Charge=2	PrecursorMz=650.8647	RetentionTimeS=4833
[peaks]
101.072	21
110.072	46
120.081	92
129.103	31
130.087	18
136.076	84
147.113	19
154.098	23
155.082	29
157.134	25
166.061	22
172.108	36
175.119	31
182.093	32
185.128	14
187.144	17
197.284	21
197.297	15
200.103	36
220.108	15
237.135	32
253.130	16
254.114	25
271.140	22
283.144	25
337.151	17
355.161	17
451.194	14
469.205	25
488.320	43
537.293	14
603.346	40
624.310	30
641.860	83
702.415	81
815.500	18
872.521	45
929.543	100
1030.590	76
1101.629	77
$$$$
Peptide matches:
#1 QAATGGIVDLLSR	0.99
Mods: none; Elemental formula: C55H97N17O19; Monoisotopic mass: 1299.7147 Da; Precursor mass error: +0.1 ppm; Share of listed intensity explained: 58%; Backbone bonds with an ion: 9 of 12
Annotation:
  929.543 y9
  641.860 precursor-H2O++
  702.415 y6
  1101.629 y11
  1030.590 y10
  872.521 y8
  488.320 y4
  603.346 y5
  172.108 a2
  200.103 b2
  182.093 b2-H2O
  175.119 y1
  469.205 b6-NH3
  254.114 b3-NH3
  271.140 b3
  101.072 a1
  815.500 y7
  355.161 b4-NH3
  253.130 b3-H2O

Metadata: Sample source (organism): Homo sapiens. Conditions of this sample: material: saliva; clinical group: healthy; fraction: 3. The fragments were produced by HCD.